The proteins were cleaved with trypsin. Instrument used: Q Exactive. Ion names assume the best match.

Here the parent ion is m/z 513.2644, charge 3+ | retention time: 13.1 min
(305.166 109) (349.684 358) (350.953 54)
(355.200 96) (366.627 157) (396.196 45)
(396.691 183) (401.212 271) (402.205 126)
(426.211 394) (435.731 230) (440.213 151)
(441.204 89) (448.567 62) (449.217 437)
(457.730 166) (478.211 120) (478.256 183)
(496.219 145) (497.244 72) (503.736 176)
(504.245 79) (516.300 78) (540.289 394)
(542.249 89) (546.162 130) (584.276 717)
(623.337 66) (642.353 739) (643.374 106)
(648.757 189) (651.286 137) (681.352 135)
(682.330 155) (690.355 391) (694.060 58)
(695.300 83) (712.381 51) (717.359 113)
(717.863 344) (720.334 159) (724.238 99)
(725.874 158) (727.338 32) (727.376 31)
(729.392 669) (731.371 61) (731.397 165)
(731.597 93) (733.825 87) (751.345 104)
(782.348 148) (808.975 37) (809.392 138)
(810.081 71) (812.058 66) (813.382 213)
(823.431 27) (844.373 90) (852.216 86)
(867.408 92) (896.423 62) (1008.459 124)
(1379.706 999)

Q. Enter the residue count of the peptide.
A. Its length is 14 residues.

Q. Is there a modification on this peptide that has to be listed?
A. Nope.

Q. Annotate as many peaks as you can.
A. 401.212 y3; 642.353 y5; 729.392 y6; 1379.706 y12; 690.355 y12++; 725.874 y13++; 584.276 b6; 809.392 b8; 896.423 b9; 682.330 b13++; 681.352 y12-H2O++; 717.359 y13-NH3++; 396.196 b8-H2O++; 396.691 b8-NH3++; 503.736 b10-H2O++; 426.211 internal GRPD

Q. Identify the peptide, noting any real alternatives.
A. SAGRPDPQSQLPER [very high, 99%]

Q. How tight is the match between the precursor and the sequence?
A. The calculated m/z comes out at 513.2621, for an error of +4.5 ppm.

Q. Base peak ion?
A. The peak at m/z 1379.706 is y12: the last 12 residues (GRPDPQSQLPER), charge 1+.

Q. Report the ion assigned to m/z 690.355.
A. m/z 690.355, ion y12++, the last 12 residues (GRPDPQSQLPER), charge 2+.

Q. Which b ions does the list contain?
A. b6, b8, b9 and b13.